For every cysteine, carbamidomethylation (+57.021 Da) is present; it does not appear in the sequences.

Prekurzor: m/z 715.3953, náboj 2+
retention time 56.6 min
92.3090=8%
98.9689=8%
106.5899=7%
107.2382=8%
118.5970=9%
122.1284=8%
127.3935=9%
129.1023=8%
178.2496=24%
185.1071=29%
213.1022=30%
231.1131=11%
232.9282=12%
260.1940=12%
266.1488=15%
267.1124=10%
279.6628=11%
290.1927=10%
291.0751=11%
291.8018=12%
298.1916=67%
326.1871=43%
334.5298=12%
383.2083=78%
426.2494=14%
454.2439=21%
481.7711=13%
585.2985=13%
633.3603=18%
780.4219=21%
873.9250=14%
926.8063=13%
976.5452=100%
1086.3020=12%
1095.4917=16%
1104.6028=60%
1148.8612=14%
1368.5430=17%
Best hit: (+26)-LWGAPVFTGTNLK, probability 85%; something else, probability 15%
PTMs: an acetaldehyde adduct on the N-terminus; Calculated mass: 1428.7765 Da; Mass error: -0.3 ppm; Explained intensity: 55%; Bonds covered: 6 of 12; Precursor neutral mass: 1428.776 Da; Order not shown by the fragments: L1-W2, P5-V6, T8-N11, L12-K13
Ion assignments: 129.10 y1-H2O | 260.19 y2 | 298.19 a2 | 326.19 b2 | 383.21 b3 | 426.25 a4 | 454.24 b4 | 633.36 y6 | 780.42 y7 | 976.55 y9 | 1104.60 y11

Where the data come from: Source species: Prevotella intermedia ATCC 25611 = DSM 20706. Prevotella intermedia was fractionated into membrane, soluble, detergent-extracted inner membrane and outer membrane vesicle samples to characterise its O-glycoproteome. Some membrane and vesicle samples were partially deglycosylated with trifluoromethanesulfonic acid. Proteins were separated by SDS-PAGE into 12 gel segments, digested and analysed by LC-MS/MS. Proteins were cut into peptides with trypsin. The spectra were recorded on Orbitrap Fusion Lumos.